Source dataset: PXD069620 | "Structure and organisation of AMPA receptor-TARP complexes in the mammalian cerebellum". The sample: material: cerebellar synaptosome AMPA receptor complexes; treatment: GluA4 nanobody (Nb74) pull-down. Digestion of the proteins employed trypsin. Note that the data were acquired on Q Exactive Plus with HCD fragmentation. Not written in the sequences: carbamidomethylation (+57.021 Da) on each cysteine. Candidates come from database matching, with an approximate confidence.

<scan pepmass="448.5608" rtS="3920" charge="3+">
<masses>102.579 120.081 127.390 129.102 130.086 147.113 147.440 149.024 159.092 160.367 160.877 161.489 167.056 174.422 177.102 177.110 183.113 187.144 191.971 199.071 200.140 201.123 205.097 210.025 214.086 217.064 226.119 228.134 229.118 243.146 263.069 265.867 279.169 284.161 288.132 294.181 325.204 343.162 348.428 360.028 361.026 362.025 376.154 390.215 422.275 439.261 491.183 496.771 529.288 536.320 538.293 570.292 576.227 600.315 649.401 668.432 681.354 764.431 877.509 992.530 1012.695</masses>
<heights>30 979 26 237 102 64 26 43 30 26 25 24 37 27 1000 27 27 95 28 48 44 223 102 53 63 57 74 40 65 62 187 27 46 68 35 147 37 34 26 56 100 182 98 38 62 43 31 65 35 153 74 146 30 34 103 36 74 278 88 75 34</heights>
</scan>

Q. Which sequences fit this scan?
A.
1. GFM(ox)DIDLNKFK [99%]

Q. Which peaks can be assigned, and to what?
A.
* 120.081 = Imm-F
* 129.102 = y1-H2O
* 130.086 = y1-NH3
* 147.113 = y1
* 177.102 = a2
* 200.140 = LN-CO internal
* 201.123 = DI-CO internal
* 205.097 = b2
* 228.134 = LN internal
* 229.118 = DI internal
* 243.146 = NK internal
* 263.069 = M(ox)D internal
* 288.132 = b3-CH4SO
* 294.181 = y2
* 325.204 = y5++
* 343.162 = DLN internal
* 376.154 = M(ox)DI internal
* 390.215 = NKF internal
* 422.275 = y3
* 439.261 = y7++
* 491.183 = M(ox)DID internal
* 496.771 = y8++
* 536.320 = y4
* 538.293 = y9-CH4SO++
* 570.292 = y9++
* 649.401 = y5
* 764.431 = y6
* 877.509 = y7
* 992.530 = y8

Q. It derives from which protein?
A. Glutamate receptor (GRIA1, A0A8D1UTC3), residues 234 to 244; number of other genes with the same peptide: 3.